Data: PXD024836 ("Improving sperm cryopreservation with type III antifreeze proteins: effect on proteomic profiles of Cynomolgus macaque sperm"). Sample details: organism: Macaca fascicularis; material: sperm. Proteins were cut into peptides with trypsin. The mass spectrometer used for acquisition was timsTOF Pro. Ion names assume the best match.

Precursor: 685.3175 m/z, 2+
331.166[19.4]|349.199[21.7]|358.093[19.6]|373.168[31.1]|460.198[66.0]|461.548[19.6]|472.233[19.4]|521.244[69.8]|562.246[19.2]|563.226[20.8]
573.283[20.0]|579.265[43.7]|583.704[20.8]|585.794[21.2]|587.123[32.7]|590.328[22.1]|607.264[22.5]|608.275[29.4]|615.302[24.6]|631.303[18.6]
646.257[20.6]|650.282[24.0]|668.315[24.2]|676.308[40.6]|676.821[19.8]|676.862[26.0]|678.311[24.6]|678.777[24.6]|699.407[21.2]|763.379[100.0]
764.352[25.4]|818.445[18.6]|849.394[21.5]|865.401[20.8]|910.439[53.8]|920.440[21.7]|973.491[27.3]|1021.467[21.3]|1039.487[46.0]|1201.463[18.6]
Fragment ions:
| m/z | ion |
|---|---|
| 521.244 | y4 |
| 650.282 | y5 +E |
| 763.379 | y6 +L |
| 910.439 | y7 +F |
| 1039.487 | y8 +E |
| 331.166 | b3 +SDK |
| 460.198 | b4 +E |
| 607.264 | b5 +F |
| 849.394 | b7 +LE |
| 1021.467 | y8-18 |
| 676.308 | precursor-18^2 |
| 676.821 | precursor-17^2 |
| 373.168 | int DKE |
Call: SDKEFLESMQR
Reliability: 99%
Chemical formula: C57H92N16O21S
Calculated monoisotopic mass: 1368.6344 Da
Precursor mass error: -10.2 ppm
Share of listed intensity explained: 46%
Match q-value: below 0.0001
Order not shown by the fragments: S1-K3, S8-R11